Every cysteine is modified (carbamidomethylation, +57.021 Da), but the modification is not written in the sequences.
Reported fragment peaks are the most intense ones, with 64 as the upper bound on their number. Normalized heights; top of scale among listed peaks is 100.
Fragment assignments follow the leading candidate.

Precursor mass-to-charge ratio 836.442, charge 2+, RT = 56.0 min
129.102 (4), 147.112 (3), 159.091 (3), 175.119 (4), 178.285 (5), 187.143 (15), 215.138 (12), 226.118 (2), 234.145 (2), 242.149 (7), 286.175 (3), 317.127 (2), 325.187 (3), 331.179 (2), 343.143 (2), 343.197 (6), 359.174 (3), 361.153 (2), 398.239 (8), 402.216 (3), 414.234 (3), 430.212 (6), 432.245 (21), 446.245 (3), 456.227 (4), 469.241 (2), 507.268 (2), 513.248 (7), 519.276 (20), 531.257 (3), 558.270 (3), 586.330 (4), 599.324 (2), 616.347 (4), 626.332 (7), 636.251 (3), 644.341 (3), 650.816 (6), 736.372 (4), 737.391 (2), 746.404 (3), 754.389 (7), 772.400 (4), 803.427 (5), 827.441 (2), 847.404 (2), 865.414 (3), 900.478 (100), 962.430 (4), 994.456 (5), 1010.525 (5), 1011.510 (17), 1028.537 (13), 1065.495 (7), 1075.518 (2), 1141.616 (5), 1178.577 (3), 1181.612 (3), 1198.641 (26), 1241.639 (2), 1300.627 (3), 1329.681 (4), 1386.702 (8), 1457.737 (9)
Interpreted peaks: {"147.112": "y1 +K", "234.145": "y2 +S", "432.245": "y4 +PT", "519.276": "y5 +S", "746.404": "y7 +NI", "803.427": "y8 +G", "402.216": "y8(2+)", "900.478": "y9 +P", "1028.537": "y10 +Q", "1141.616": "y11 +L", "1198.641": "y12 +G", "1329.681": "y13 +M", "1386.702": "y14 +G", "1457.737": "y15 +A", "215.138": "b2 +TL", "286.175": "b3 +A", "343.197": "b4 +G", "531.257": "b6 +MG", "644.341": "b7 +L", "772.400": "b8 +Q", "129.102": "y1-18", "414.234": "y4-18", "1010.525": "y10-18", "1011.510": "y10-17", "1181.612": "y12-17", "325.187": "b4-18", "456.227": "b5-18", "513.248": "b6-18", "626.332": "b7-18", "754.389": "b8-18", "187.143": "a2", "616.347": "a7", "827.441": "precursor-18(2+)", "226.118": "internal-QP", "242.149": "internal-LQ", "317.127": "internal-AGMG", "359.174": "internal-GMGL", "430.212": "internal-MGLQ", "469.241": "internal-PGNIS"}
Ranked matches:
1. TLAGMGLQPGNISPTSK (confidence 99%)
Calculated monoisotopic mass: 1670.8662 Da
Matched intensity: 80%
Cleavages seen: 13 of 16
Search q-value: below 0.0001
Protein match: Protein kinase C eta type (PRKCH, P24723)
Protein positions: 305-321
Order not fixed by the main ion series: T1-L2, N11-I12, P14-T15

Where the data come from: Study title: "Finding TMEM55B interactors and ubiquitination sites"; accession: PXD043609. Source organism: Homo sapiens. Sample conditions: strain: U2OS; material: cells; genotype: overexpression of TMEM55B-GFP; extract: GFP immunoprecipitation, gel bands. Digested with trypsin. Fragmentation was carried out by HCD, with Orbitrap Fusion Lumos as the instrument.